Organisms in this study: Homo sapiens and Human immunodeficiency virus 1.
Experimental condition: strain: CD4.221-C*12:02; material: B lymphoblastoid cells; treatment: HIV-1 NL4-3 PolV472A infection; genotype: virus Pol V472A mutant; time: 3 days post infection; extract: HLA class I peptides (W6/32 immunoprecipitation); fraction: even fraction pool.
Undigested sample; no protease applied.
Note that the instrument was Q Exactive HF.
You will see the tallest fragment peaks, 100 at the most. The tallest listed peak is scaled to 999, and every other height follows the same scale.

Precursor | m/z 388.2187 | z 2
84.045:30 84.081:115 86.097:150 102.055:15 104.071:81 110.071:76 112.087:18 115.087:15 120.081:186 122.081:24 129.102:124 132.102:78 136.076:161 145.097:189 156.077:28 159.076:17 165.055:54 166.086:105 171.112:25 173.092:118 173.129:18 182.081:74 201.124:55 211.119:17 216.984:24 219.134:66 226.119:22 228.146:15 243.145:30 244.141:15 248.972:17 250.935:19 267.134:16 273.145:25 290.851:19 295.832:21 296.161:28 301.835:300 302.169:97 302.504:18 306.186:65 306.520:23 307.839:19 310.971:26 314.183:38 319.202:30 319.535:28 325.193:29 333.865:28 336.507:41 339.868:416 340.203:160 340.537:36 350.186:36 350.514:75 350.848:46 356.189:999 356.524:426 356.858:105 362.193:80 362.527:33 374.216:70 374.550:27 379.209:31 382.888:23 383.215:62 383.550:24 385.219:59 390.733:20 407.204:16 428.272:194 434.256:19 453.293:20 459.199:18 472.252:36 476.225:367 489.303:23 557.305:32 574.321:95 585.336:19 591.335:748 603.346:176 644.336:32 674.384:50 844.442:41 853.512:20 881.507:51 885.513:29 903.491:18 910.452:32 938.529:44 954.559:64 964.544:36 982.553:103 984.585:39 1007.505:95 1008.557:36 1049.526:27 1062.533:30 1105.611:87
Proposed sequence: TANKAASL - highly likely, 90%
Theoretical neutral mass: 774.4236 Da
Precursor mass error: -0.9 ppm
Explained intensity: 14%
Bond coverage: 5 of 7
Source protein: Nucleotidyltransferase MB21D2 (MB21D2, Q8IYB1)
Position in protein: 7-14
Protein's organism: Homo sapiens
Order not fixed by the main ion series: K4-A6
Matched peaks: 84.081 imm(K-NH3), 86.097 imm(L/I), 132.102 y1, 145.097 a2, 173.092 b2, 201.124 y2-H2O, 219.134 y2, 489.303 y5, 557.305 b6, 585.336 y6-H2O, 603.346 y6, 644.336 b7, 674.384 y7